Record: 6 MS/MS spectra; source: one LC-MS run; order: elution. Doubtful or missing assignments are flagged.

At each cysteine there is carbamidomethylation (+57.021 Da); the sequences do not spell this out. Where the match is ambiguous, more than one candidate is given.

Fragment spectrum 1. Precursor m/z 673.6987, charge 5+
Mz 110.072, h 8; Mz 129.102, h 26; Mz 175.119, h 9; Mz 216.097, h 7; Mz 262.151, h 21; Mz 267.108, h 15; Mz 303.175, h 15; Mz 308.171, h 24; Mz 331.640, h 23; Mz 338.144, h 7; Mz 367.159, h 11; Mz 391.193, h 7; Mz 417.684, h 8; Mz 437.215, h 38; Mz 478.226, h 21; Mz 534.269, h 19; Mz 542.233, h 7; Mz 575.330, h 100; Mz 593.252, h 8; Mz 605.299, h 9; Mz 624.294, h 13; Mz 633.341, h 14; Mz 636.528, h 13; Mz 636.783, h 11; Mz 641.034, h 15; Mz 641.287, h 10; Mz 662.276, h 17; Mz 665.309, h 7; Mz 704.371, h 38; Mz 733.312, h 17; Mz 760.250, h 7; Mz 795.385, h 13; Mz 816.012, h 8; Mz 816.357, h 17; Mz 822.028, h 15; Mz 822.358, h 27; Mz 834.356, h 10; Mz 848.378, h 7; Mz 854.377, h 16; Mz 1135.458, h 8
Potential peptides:
#1 VAHEPVAPPEDKESESEAKVDGETAS(+79.97)DSESR isolated at M+2, good
Cleavages seen: 11 of 30
Taxon: Homo sapiens
Measured neutral mass: 3363.457 Da (M+2 peak)
Residues whose order the peaks leave open: V1-H3, P8-A25
Fragment annotation:
ion	m/z
immonium H	110.072
y1	175.119
y2	262.151
int HE	267.108
b3	308.171
y6-H3PO4^2+	331.640
int AHE	338.144
y7-H3PO4^2+	367.159
y3	391.193
y8-H3PO4^2+	417.684
b4	437.215
y4	478.226
b5	534.269
y5	593.252
b6	633.341
y6-H3PO4	662.276
b7	704.371
y7-H3PO4	733.312
y6	760.250
y8-H3PO4	834.356
y11-H3PO4	1135.458

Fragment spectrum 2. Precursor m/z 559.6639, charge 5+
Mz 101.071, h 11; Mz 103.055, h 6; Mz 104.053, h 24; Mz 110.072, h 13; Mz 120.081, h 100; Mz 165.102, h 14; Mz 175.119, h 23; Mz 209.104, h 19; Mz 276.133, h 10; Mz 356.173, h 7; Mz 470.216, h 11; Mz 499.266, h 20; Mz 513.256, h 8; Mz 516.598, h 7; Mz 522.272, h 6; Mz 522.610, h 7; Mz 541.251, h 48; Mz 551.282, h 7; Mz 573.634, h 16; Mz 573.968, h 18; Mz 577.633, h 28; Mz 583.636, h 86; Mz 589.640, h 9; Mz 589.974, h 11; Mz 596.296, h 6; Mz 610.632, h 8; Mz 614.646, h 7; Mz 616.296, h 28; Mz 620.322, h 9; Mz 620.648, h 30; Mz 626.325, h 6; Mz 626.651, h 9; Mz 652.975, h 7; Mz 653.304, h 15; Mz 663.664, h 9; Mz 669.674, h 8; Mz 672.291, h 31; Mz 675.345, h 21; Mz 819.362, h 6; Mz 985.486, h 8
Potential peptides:
#1 AHFNAMFQPSS(+79.97)PTRRPGFSPTSHR isolated at M+1, tentative
#2 AHFNAMFQPS(+79.97)SPTRRPGFSPTSHR isolated at M+1, speculative
#3 AHFNAMFQPSSPT(+79.97)RRPGFSPTSHR isolated at M+1, speculative
The fragments leave the site open.
Measured neutral mass: 2793.283 Da (M+1 peak)
Fragment annotation, assuming the first:
ion	m/z
immonium Q	101.071
immonium M	104.053
immonium H	110.072
immonium F	120.081
y1	175.119
b2	209.104
int FQ	276.133
b3	356.173
b4	470.216
y13^3+	499.266
a5	513.256
b5	541.251
y16^3+	616.296
b6	672.291
b7	819.362
y9	985.486

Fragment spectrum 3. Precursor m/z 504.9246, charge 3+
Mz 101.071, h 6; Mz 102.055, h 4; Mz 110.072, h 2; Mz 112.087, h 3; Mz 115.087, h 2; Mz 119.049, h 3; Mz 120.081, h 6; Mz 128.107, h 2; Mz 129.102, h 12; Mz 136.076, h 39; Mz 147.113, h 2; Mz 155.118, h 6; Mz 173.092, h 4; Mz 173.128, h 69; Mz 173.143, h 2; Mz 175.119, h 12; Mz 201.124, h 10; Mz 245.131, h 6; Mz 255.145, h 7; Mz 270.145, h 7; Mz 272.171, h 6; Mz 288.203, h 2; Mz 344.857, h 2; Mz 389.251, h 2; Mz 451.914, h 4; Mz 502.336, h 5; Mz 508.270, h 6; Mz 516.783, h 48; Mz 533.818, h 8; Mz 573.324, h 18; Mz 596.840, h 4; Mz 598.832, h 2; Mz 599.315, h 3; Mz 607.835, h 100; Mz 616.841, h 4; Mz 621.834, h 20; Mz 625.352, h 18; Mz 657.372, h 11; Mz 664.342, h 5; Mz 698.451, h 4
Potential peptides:
#1 YGGS(+79.97)PRDPVLTLR isolated at M+2, fair
Measured neutral mass: 1511.752 Da (M+2 peak)
Fragment annotation:
ion	m/z
immonium R-NH3	112.087
immonium Y	136.076
y1	175.119
y2	288.203
y3	389.251
y4	502.336
y9^2+	533.818
y11-H3PO4^2+	596.840
y12-H3PO4^2+	625.352
y6	698.451

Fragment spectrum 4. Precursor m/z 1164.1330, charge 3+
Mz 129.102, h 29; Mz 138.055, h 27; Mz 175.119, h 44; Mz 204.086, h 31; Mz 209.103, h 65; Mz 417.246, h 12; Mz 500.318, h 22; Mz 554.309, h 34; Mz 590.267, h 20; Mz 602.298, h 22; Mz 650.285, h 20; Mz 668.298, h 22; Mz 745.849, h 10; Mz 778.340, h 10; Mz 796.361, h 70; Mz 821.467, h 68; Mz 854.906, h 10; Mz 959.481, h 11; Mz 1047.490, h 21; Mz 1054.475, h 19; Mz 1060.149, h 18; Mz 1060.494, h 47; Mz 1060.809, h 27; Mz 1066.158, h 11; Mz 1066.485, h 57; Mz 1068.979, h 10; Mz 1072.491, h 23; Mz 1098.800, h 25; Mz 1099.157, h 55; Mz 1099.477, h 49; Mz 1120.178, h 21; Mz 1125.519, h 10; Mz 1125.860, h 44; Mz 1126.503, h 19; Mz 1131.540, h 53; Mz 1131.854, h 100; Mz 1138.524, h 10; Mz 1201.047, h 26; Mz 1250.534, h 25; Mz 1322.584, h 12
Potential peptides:
#1 AHSEKDQPPFGDS(+79.97)DDS(+79.97)VEADKSS(+79.97)PGIHLER, tentative
#2 AHSEKDQPPFGDS(+79.97)DDSVEADKS(+79.97)S(+79.97)PGIHLER, speculative
#3 AHSEKDQPPFGDS(+79.97)DDS(+79.97)VEADKS(+79.97)SPGIHLER, speculative
#4 AHSEKDQPPFGDSDDS(+79.97)VEADKS(+79.97)S(+79.97)PGIHLER, speculative
The fragments leave the site open.
Taxon: Homo sapiens
Measured neutral mass: 3489.377 Da
Fragment annotation, assuming the first:
ion	m/z
y1	175.119
b4-H2O^2+	204.086
b2	209.103
y3	417.246
y4	554.309
y10^2+	602.298
b6-H2O	650.285
b6	668.298
b7-H2O	778.340
b7	796.361
y7	821.467

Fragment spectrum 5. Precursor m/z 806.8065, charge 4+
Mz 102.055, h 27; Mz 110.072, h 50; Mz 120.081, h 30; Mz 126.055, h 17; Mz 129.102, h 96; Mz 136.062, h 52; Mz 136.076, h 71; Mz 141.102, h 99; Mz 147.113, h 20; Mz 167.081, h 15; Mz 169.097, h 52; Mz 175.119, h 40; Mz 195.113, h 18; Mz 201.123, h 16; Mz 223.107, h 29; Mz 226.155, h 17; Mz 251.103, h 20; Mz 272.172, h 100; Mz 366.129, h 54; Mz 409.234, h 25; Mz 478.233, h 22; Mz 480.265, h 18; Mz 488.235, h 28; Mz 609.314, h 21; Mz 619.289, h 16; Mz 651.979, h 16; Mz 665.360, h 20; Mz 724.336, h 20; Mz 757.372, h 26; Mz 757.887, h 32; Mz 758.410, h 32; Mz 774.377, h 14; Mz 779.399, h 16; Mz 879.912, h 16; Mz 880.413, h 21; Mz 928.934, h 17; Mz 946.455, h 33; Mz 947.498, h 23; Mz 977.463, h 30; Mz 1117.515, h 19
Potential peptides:
#1 APPKINPDNYGMDLNS(+79.97)DDS(+79.97)T(+79.97)DDEAHPR, speculative
#2 APPKINPDNY(+79.97)GMDLNS(+79.97)DDS(+79.97)TDDEAHPR, speculative
#3 APPKINPDNY(+79.97)GMDLNS(+79.97)DDST(+79.97)DDEAHPR, speculative
#4 APPKINPDNY(+79.97)GMDLNSDDS(+79.97)T(+79.97)DDEAHPR, speculative
The fragments leave the site open.
Measured neutral mass: 3223.197 Da
Fragment annotation, assuming the first:
ion	m/z
immonium E	102.055
immonium H	110.072
immonium Y	136.076
a2	141.102
b2	169.097
y1	175.119
int PP	195.113
int PK	226.155
y2	272.172
y3	409.234
y4	480.265
y5	609.314
int PKINPD	665.360
y6	724.336
b9	947.498

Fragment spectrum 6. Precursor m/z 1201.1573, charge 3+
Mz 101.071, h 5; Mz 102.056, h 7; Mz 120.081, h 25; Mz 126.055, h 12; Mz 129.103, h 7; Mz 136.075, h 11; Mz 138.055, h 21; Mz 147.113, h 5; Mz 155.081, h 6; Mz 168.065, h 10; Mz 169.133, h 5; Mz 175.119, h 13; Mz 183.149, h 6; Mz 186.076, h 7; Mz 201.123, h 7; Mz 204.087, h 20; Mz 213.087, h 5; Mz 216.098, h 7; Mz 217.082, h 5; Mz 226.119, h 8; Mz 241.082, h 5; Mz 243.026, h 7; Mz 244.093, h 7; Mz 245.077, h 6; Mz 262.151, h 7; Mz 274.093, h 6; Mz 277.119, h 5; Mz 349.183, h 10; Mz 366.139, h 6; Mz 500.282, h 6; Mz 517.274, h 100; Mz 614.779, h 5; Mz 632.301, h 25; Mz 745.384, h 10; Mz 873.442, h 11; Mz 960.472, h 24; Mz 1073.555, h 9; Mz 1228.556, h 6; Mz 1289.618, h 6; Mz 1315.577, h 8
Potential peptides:
#1 S(+79.97)PSS(+79.97)DLDTDAEGDDFELLDQSELSQLDPASSR isolated at M+2, speculative
#2 S(+79.97)PSSDLDTDAEGDDFELLDQS(+79.97)ELSQLDPASSR isolated at M+2, speculative
#3 S(+79.97)PS(+79.97)SDLDTDAEGDDFELLDQSELSQLDPASSR isolated at M+2, speculative
#4 S(+79.97)PSSDLDT(+79.97)DAEGDDFELLDQSELSQLDPASSR isolated at M+2, speculative
The fragments leave the site open.
Measured neutral mass: 3600.450 Da (M+2 peak)
Fragment annotation, assuming the first:
ion	m/z
immonium Q	101.071
immonium E	102.056
immonium F	120.081
y1	175.119
int LS	201.123
int DP	213.087
int QS	216.098
int DT	217.082
int DQ	244.093
y2	262.151
int FE	277.119
y3	349.183
y5	517.274
y6	632.301
y7	745.384
y8	873.442
y9	960.472
y10	1073.555

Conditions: Organism: Homo sapiens. Cells lysed in guanidine HCl, trypsin digested, desalted on C18, phosphopeptides enriched by Fe3+-IMAC; nanoLC 3.5 h gradient on C18, Q Exactive Plus, data-dependent HCD, label-free. The proteins underwent trypsin digestion. Acquisition: HCD on Q Exactive Plus.